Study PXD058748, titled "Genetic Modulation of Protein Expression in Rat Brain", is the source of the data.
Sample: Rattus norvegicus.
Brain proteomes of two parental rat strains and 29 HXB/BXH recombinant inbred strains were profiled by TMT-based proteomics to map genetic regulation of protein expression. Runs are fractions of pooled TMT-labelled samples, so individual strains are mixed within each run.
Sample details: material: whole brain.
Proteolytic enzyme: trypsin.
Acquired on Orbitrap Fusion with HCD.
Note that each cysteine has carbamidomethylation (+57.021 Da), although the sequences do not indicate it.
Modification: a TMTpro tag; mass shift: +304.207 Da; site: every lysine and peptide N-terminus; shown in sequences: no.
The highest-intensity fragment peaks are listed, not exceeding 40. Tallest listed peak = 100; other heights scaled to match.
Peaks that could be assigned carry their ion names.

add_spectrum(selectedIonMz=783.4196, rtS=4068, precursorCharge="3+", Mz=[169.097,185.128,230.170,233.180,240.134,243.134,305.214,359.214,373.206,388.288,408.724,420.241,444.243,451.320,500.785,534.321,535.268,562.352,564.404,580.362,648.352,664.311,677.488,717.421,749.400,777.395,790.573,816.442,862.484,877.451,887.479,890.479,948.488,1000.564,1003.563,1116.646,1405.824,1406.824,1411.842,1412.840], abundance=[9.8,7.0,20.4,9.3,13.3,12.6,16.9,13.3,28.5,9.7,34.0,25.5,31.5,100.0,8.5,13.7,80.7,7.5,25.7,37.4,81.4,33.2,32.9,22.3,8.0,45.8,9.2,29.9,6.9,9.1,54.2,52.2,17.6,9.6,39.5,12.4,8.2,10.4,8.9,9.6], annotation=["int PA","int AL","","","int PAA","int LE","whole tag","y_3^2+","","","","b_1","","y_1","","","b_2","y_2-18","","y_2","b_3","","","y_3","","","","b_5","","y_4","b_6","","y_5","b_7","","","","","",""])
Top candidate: DDLPAALEASIACHEK 99%
Mods: only the fixed ones | Molecular formula: C89[13C]14H168N22[15N]4O33S | Error: +1.3 ppm | Matched intensity: 54% | Cleavages seen: 11 of 15 | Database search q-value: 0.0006 | Source protein: Leucine-rich PPR motif-containing protein, mitochondrial (Lrpprc, Q5SGE0) | Position in protein: 835-850 | Observed mass: 2347.237 Da